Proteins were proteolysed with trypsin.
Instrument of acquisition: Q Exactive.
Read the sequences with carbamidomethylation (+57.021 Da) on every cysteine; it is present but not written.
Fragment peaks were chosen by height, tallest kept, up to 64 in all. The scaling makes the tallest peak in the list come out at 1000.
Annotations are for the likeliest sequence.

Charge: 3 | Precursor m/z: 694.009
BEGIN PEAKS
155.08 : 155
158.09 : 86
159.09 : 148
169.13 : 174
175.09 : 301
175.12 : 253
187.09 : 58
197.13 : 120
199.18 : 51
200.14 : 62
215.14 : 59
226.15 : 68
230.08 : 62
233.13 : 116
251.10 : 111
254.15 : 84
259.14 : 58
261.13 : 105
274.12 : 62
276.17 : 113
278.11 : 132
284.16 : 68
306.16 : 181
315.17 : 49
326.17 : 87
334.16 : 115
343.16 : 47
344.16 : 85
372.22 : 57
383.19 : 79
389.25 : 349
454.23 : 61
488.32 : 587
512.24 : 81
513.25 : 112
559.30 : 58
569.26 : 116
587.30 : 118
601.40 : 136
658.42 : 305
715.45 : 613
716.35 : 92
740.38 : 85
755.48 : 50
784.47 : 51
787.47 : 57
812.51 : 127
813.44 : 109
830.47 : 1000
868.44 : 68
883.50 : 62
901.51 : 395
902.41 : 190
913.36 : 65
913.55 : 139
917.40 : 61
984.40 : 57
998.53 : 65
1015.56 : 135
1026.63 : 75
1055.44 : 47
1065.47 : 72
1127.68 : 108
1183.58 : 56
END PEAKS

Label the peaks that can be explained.
175.12: y1 | 276.17: y2 | 389.25: y3 | 488.32: y4 | 601.40: y5 | 658.42: y6 | 715.45: y7 | 830.47: y8 | 901.51: y9 | 1015.56: y10 | 334.16: b2 | 587.30: b5 | 716.35: b6 | 902.41: b8 | 1065.47: b9 | 158.09: y1-NH3 | 259.14: y2-NH3 | 372.22: y3-NH3 | 813.44: y8-NH3 | 883.50: y9-H2O | 998.53: y10-NH3 | 306.16: a2 | 559.30: a5 | 155.08: int GP | 169.13: int PV-CO | 197.13: int PV | 215.14: int LT | 230.08: int N[Deamidated]GG | 254.15: int GPV | 278.11: int YN | 326.17: int PVE | 343.16: int N[Deamidated]GGL | 383.19: int GPVE | 512.24: int PVEAD | 159.09: immonium W

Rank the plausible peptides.
FWGPVEADYNAN[Deamidated]GGLVLTR (confidence 99%)

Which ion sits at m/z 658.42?
At m/z 658.42 the ion is y6, which denotes the last 6 residues (GLVLTR), charge 1+.

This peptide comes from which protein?
Myoglobin (mb, A0A8C4ER11), residues 10 to 28.

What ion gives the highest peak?
m/z 830.47 is assigned as y8, that is, the last 8 residues (NGGLVLTR), charge 1+.